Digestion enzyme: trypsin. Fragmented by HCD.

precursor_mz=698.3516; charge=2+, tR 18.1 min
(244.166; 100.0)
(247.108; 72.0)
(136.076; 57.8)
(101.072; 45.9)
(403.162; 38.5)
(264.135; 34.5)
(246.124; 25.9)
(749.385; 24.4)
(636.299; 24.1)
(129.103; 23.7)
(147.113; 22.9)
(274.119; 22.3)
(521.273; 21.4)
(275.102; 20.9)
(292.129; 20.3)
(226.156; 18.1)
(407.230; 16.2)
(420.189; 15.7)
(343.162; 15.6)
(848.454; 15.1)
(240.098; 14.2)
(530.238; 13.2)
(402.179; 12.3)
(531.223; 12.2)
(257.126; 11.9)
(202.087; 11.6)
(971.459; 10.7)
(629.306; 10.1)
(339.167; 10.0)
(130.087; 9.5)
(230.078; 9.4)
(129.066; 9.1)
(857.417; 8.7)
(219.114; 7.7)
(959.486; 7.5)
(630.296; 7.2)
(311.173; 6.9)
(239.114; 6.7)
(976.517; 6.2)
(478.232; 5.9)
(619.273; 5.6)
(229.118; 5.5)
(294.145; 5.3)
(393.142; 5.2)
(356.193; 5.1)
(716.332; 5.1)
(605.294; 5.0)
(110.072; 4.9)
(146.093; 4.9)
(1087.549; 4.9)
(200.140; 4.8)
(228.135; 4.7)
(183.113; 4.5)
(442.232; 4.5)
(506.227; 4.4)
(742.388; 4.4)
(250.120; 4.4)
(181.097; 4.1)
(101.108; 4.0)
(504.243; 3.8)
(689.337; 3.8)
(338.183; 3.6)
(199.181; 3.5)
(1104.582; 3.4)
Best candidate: QYQQVIDNYPK, firm
Molecular formula: C63H94N16O20; Monoisotopic mass: 1394.6830 Da; Error: +4.0 ppm; Measured neutral mass: 1394.689 Da; Order taken from the database: Q1-Y2
Peaks accounted for:
(244.166; 100.0) [y2]
(247.108; 72.0) [?]
(136.076; 57.8) [imm. Y]
(101.072; 45.9) [a1]
(403.162; 38.5) [b3-NH3]
(264.135; 34.5) [a2]
(246.124; 25.9) [?]
(749.385; 24.4) [y6]
(636.299; 24.1) [y5]
(129.103; 23.7) [y1-H2O]
(147.113; 22.9) [y1]
(274.119; 22.3) [b2-H2O]
(521.273; 21.4) [y4]
(275.102; 20.9) [b2-NH3]
(292.129; 20.3) [b2]
(226.156; 18.1) [y2-H2O]
(407.230; 16.2) [y3]
(420.189; 15.7) [b3]
(343.162; 15.6) [internal IDN]
(848.454; 15.1) [y7]
(240.098; 14.2) [?]
(530.238; 13.2) [b4-H2O]
(402.179; 12.3) [b3-H2O]
(531.223; 12.2) [b4-NH3]
(257.126; 11.9) [internal QQ]
(202.087; 11.6) [?]
(971.459; 10.7) [b8-H2O]
(629.306; 10.1) [b5-H2O]
(339.167; 10.0) [?]
(130.087; 9.5) [y1-NH3]
(230.078; 9.4) [internal DN]
(129.066; 9.1) [?]
(857.417; 8.7) [b7-H2O]
(219.114; 7.7) [?]
(959.486; 7.5) [y8-NH3]
(630.296; 7.2) [b5-NH3]
(311.173; 6.9) [?]
(239.114; 6.7) [?]
(976.517; 6.2) [y8]
(478.232; 5.9) [?]
(619.273; 5.6) [y5-NH3]
(229.118; 5.5) [internal ID]
(294.145; 5.3) [?]
(393.142; 5.2) [internal DNY]
(356.193; 5.1) [internal QQV]
(716.332; 5.1) [?]
(605.294; 5.0) [?]
(110.072; 4.9) [?]
(146.093; 4.9) [?]
(1087.549; 4.9) [y9-NH3]
(200.140; 4.8) [internal QV-CO]
(228.135; 4.7) [internal QV]
(183.113; 4.5) [?]
(442.232; 4.5) [internal VIDN]
(506.227; 4.4) [internal IDNY]
(742.388; 4.4) [b6-H2O]
(250.120; 4.4) [?]
(181.097; 4.1) [?]
(101.108; 4.0) [imm. K]
(504.243; 3.8) [y4-NH3]
(689.337; 3.8) [?]
(338.183; 3.6) [?]
(199.181; 3.5) [?]
(1104.582; 3.4) [y9]